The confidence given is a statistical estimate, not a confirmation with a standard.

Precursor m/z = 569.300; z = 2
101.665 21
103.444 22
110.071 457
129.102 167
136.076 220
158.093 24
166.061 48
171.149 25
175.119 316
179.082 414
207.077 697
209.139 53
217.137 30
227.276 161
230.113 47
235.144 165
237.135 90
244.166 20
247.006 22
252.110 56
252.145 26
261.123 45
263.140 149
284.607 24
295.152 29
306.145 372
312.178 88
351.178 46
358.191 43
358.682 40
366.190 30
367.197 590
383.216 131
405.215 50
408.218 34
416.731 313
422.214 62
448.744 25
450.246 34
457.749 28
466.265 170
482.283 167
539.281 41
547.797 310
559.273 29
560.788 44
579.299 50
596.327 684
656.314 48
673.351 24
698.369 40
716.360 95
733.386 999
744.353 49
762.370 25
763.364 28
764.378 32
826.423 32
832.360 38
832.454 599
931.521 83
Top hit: (+43.01)-YVVHNVAHR (high)
Mods: carbamylation on the N-terminus | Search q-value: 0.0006 | Measured neutral mass: 1136.585 Da | Residues the ladder does not order: none
Fragment ions:
110.071  Imm-H
136.076  Imm-Y
158.093  y1-17
175.119  y1
179.082  a1
207.077  b1
209.139  int VH-28
237.135  int VH
252.110  int HN
295.152  y2-17
306.145  b2
312.178  y2
351.178  int VHN
358.682  y6-17^2+
366.190  y3-17
367.197  y6^2+
383.216  y3
405.215  b3
408.218  y7-17^2+
416.731  y7^2+
422.214  int HNVA
450.246  int VVHN
457.749  y8-17^2+
466.265  y8^2+
482.283  y4
560.788  prec-17^2+
579.299  y5-17
596.327  y5
656.314  b5
716.360  y6-17
733.386  y6
826.423  b7
832.454  y7
931.521  y8

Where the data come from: Digestion of the proteins employed trypsin. Tandem mass spectra were obtained by HCD.